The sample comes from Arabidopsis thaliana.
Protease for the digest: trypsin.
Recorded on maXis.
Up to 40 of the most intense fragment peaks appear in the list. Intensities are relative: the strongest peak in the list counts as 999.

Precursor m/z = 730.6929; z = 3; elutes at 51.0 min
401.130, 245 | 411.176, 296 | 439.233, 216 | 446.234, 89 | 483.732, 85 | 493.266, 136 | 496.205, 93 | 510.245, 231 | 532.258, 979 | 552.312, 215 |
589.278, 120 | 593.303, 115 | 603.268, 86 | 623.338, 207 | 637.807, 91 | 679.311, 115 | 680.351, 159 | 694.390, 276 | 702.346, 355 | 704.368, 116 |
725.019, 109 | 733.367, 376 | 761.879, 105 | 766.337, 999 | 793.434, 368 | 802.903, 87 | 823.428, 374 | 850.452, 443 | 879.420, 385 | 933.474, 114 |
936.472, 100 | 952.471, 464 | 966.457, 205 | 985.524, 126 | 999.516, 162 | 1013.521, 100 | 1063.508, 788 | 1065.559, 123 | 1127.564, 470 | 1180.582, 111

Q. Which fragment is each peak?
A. 679.311 -> y5, 766.337 -> y6, 879.420 -> y7, 966.457 -> y8, 483.732 -> y8^2+, 1063.508 -> y9, 532.258 -> y9^2+, 589.278 -> y10^2+, 411.176 -> b3, 510.245 -> b4, 680.351 -> b6, 793.434 -> b7, 850.452 -> b8, 1013.521 -> b9, 1127.564 -> b10, 702.346 -> y6-CH4SO, 999.516 -> y9-CH4SO, 985.524 -> a9, 725.019 -> prec-NH3^3+

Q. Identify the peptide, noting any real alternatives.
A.
1) SWHVLGLGYNPSISM[+15.9949]DEIR, 0.99

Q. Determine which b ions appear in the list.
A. b3, b4, b6, b7, b8, b9 and b10.